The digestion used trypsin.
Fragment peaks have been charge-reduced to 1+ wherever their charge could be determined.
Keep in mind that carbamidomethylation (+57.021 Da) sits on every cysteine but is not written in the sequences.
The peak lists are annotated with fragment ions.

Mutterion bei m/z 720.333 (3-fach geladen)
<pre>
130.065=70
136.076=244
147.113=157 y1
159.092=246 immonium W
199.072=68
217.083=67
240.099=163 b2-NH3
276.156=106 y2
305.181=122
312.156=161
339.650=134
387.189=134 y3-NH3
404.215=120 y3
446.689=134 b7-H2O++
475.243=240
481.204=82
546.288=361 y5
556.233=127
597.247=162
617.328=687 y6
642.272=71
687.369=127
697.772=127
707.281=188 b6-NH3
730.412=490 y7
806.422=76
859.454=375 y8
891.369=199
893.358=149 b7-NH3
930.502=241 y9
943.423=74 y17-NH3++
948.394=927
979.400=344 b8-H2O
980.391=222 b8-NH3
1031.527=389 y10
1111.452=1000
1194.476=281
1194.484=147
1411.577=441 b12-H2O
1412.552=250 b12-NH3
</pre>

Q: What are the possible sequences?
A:
- QQENSHWSMTAELAAAQEK 99%

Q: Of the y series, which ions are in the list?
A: y1, y2, y3, y5, y6, y7, y8, y9 and y10.

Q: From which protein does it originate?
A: SFRICE_009892 (SFRICE_009892, A0A2H1X2Y0, Spodoptera frugiperda), residues 180 to 198 (shared; other genes: 2).

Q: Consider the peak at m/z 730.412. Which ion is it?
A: Ion: y7. m/z: 730.412. Corresponds to the last 7 residues (LAAAQEK), charge 1+.

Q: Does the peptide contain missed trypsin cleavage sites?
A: Zero.